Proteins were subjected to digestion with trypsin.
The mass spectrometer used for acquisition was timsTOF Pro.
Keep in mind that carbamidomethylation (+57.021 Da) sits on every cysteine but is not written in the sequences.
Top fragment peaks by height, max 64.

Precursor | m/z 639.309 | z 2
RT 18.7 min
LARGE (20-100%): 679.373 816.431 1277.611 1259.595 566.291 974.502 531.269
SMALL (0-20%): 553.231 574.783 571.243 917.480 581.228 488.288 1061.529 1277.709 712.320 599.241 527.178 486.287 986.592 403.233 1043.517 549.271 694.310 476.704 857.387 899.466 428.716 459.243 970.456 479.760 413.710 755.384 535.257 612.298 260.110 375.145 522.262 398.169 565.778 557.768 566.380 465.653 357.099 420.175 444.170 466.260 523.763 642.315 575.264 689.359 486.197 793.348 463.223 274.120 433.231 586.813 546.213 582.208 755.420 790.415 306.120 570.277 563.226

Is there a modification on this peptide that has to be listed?
The answer is no.

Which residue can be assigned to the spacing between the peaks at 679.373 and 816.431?
Observed difference: 137.058. Matching residue: histidine (H). Residue mass: 137.059.

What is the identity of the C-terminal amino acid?
Arginine, i.e. R.

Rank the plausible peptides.
ESSGTHIYLDR
Posterior probability: 0.99

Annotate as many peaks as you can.
679.373 y5; 816.431 y6; 1277.611 precursor; 566.291 y4; 974.502 y8; 531.269 y9++; 574.783 y10++; 571.243 a6; 917.480 y7; 581.228 b6-H2O; 1061.529 y9; 712.320 b7; 599.241 b6; 403.233 y3; 1043.517 y9-H2O; 549.271 y4-NH3; 694.310 b7-H2O; 899.466 y7-H2O; 459.243 y7++; 970.456 b9-H2O; 522.262 y9-H2O++; 565.778 y10-H2O++; 444.170 b5-H2O

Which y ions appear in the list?
y3, y4, y5, y6, y7, y8, y9 and y10.

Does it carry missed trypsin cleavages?
Count: 0.

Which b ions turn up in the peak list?
b6 and b7.